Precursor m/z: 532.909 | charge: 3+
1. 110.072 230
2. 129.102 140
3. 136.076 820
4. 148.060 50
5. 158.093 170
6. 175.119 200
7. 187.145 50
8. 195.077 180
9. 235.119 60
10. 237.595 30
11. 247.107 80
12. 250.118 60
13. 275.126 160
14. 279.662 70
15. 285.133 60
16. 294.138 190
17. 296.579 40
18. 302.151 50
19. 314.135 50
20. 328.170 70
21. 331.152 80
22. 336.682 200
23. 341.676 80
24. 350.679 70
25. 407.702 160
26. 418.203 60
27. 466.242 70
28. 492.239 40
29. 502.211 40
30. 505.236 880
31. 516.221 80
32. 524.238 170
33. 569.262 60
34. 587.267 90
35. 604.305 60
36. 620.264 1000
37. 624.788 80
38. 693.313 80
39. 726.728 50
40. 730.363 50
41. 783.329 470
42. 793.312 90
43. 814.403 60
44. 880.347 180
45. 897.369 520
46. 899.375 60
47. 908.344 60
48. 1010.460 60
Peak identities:
  175.119 y1
  418.203 y3
  505.236 y4
  620.264 y5
  783.329 y6
  897.369 y7
  1010.460 y8
  624.788 y10²⁺
  693.313 y11²⁺
  587.267 b5
  294.138 b5²⁺
  350.679 b6²⁺
  814.403 b7
  407.702 b7²⁺
  158.093 y1-NH3
  880.347 y7-NH3
  195.077 b2-NH3
  331.152 b3-H2O
  569.262 b5-H2O
  285.133 b5-H2O²⁺
  341.676 b6-H2O²⁺
  235.119 int(PH)
  275.126 int(HH)
  466.242 int(HTLN)
  110.072 immonium H
  136.076 immonium Y
Likeliest peptide: NPHHTLNYDSNER (prob. 99%)
Chemical formula: C66H97N23O24; Theoretical neutral mass: 1595.7077 Da; Share of listed intensity explained: 79%

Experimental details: This one is from Mus musculus. Recorded for this sample: material: brain. Peptides were produced with trypsin as the protease. The peptides were measured on Q Exactive.